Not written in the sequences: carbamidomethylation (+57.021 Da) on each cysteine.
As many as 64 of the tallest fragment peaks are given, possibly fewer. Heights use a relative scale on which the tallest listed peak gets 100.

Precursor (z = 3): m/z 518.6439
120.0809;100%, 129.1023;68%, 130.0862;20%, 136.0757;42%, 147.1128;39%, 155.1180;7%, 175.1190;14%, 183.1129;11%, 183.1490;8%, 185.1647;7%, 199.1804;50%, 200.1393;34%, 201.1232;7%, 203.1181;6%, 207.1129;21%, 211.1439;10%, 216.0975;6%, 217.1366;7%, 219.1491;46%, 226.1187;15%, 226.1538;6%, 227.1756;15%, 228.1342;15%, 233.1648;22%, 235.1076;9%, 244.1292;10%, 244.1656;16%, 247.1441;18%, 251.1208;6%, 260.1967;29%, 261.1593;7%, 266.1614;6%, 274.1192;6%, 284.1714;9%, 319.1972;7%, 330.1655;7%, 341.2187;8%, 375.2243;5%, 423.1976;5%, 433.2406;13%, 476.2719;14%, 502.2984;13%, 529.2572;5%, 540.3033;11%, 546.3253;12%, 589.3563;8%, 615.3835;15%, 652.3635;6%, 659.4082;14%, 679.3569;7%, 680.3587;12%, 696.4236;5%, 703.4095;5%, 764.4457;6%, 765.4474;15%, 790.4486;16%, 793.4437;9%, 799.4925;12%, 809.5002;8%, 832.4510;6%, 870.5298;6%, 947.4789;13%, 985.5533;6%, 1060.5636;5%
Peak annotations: 129.1023 y1-H2O; 130.0862 y1-NH3; 147.1128 y1; 199.1804 a2; 227.1756 b2; 260.1967 y2; 330.1655 int ITD; 375.2243 y3; 476.2719 y4; 540.3033 int PLITD; 589.3563 y5; 799.4925 y7; 870.5298 y8; 985.5533 y9
Best candidate: IIVDKDAPLITDIK (almost certain, 99%)
Modified residues: none
Elemental formula: C71H124N16O22
Calculated mass: 1552.9076 Da
Precursor error: +1.5 ppm
Bonds covered: 9 of 13
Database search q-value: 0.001
Protein: Uncharacterized protein (TDE_2708, Q73J68)
Position in protein: 838-851
Species: Treponema denticola
Precursor neutral mass: 1552.910 Da
Order taken from the database: V3-K5, P8-L9

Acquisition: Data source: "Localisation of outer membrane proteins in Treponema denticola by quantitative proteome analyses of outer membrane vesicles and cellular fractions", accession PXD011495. Species: Treponema denticola ATCC 35405. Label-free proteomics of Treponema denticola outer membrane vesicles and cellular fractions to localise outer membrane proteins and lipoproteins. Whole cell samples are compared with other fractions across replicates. Recorded for this sample: strain: ATCC 35405. Proteins were cut into peptides with trypsin. Instrument for these spectra: Q Exactive.